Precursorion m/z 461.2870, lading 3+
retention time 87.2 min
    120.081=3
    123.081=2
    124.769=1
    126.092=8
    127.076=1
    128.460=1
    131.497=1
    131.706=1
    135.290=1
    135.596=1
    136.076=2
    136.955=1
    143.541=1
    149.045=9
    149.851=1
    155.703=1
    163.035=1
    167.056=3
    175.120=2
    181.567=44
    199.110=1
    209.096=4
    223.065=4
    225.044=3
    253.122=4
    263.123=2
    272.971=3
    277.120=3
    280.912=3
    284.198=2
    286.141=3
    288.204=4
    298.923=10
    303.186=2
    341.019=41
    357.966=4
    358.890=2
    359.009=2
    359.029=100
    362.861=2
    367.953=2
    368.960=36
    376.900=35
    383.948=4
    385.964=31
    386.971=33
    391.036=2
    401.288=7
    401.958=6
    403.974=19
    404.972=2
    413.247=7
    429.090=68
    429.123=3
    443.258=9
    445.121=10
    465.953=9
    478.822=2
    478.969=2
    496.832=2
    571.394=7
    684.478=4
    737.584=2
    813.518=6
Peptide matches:
1. DGLLK(ac)EIK(ac)LLR (0.35)
Neutral mass: 1380.839 Da
Ions assigned: imm K(ac)-NH3 at 126.092 | y1 at 175.120 | b3 at 286.141 | y2 at 288.204 | y3 at 401.288 | y4 at 571.394 | y5 at 684.478 | y6 at 813.518

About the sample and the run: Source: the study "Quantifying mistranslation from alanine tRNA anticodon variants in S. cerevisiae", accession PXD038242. The sample was sourced from Saccharomyces cerevisiae. Conditions of this sample: material: cells; medium: medium lacking leucine and uracil. Digested with trypsin. Peptides were fragmented with HCD and the spectra were recorded on Orbitrap Eclipse.